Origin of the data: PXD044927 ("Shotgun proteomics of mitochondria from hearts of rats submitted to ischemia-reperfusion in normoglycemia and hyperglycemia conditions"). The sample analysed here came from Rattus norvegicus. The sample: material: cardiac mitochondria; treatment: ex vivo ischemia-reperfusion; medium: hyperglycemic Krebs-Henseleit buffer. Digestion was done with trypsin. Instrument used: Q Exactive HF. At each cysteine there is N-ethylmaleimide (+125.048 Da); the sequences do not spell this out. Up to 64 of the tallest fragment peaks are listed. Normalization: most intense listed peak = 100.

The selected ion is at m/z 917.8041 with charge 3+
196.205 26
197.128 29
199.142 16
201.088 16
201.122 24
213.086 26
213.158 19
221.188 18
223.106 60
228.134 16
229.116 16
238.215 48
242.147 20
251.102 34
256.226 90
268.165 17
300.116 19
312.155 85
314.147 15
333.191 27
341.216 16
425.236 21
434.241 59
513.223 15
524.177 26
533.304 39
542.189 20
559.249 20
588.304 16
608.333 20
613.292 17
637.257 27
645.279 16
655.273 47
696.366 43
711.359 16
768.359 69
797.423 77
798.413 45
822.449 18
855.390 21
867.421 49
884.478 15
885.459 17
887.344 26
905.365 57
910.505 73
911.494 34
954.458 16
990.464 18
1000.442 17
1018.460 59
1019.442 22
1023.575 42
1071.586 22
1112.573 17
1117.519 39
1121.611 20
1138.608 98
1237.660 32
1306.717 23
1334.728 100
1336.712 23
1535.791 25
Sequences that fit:
1. YSPDCTIIVVSNPVDILTYVTWK [99%]
PTMs: only the fixed ones; Calculated monoisotopic mass: 2750.3877 Da; Explained intensity: 62%; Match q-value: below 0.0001; Protein: L-lactate dehydrogenase B chain (Ldhb, P42123); Location: 128-150; Taxon: Rattus norvegicus; Precursor neutral mass: 2750.390 Da
Peaks accounted for:
333.191 → y2
434.241 → y3
533.304 → y4
696.366 → y5
797.423 → y6
910.505 → y7
1023.575 → y8
1138.608 → y9
1237.660 → y10
1334.728 → y11
1535.791 → y13
251.102 → b2
905.365 → b7
1018.460 → b8
1117.519 → b9
887.344 → b7-H2O
1000.442 → b8-H2O
223.106 → a2
197.128 → int(PV)
199.142 → int(VV)
201.122 → int(VT)
213.086 → int(PD)
213.158 → int(IV)
229.116 → int(DI)
300.116 → int(SPD)
312.155 → int(PVD)
425.236 → int(PVDI)
542.189 → int(PDCT)
655.273 → int(PDCTI)
768.359 → int(PDCTII)